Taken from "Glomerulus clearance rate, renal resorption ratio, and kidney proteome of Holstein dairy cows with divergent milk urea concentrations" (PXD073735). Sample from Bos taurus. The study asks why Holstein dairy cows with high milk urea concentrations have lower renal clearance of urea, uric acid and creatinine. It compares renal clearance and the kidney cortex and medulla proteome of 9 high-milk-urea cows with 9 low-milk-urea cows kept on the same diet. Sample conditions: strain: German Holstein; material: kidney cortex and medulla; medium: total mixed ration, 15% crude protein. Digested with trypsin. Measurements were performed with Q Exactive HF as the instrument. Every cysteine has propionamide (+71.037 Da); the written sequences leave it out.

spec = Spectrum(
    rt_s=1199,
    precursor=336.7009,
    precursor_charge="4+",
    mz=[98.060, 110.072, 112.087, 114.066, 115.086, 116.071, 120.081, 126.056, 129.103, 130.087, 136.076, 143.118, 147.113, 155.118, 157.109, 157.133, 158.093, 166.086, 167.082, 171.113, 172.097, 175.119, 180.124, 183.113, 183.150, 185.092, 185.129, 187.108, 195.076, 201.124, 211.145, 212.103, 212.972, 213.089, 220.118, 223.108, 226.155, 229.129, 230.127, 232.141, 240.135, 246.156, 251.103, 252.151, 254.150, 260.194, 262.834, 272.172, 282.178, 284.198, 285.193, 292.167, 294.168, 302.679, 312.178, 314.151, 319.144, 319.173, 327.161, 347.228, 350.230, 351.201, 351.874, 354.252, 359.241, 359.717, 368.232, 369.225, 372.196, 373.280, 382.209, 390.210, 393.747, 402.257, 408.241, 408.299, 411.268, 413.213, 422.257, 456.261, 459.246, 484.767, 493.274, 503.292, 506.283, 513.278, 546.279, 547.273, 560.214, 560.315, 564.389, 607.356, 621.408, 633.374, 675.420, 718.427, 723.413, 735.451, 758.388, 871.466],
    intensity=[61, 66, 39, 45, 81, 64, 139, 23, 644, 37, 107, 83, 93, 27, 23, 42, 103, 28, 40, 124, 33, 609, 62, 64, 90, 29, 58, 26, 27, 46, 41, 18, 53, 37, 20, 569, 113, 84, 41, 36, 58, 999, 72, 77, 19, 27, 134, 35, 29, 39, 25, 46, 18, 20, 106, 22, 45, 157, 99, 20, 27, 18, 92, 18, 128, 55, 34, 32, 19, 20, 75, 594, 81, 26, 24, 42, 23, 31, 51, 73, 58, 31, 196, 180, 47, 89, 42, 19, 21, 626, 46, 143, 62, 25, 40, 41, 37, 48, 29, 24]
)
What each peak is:
175.119 → y1 +R
246.156 → y2 +A
359.241 → y3 +L
180.124 → y3^2
251.103 → b2 +SY
302.679 → b5^2 +KPK
351.201 → b6^2 +P
493.274 → b9^2 +IGN
157.109 → y1-H2O
158.093 → y1-NH3
229.129 → y2-NH3
456.261 → y4-NH3
513.278 → y5-NH3
723.413 → y7-NH3
484.767 → b9-NH3^2
223.108 → a2
354.252 → int(KPK)
382.209 → int(PIGN)
607.356 → int(PKPIGN)
112.087 → imm R-NH3
136.076 → imm Y
Candidate: SYKPKPIGNLAR
ID confidence: near certain, 98%
Mods: none
Molecular formula: C61H102N18O16
Theoretical neutral mass: 1342.7721 Da
Mass error: +1.8 ppm
Matched intensity: 38%
Backbone bonds with an ion: 6 of 11
Neutral mass: 1342.774 Da
Order taken from the database: S1-Y2, K3-K5, I7-N9